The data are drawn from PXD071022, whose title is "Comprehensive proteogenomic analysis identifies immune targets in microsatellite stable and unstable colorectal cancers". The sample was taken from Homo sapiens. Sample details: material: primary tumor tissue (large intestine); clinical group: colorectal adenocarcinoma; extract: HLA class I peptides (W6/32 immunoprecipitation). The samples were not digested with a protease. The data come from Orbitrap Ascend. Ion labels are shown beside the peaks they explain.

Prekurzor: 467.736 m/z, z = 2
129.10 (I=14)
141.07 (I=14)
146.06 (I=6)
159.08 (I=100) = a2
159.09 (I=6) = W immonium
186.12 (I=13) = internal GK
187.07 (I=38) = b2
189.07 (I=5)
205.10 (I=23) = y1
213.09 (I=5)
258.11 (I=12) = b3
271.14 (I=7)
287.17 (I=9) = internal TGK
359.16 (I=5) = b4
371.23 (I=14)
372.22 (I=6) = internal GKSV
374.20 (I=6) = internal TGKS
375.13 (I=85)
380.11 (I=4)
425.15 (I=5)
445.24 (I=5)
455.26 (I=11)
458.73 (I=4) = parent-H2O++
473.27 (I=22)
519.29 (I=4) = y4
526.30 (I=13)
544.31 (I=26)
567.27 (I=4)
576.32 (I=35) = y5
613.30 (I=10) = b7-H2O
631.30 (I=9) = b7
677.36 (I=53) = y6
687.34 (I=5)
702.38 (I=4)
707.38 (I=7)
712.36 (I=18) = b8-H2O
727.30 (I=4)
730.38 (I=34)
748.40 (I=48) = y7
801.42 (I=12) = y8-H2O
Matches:
#1 DAATGKSVW (prob. 99%)
PTMs: none | Formula: C41H63N11O14 | Theoretical neutral mass: 933.4556 Da | Bonds covered: 6 of 8 | Species: Homo sapiens | Precursor neutral mass: 933.457 Da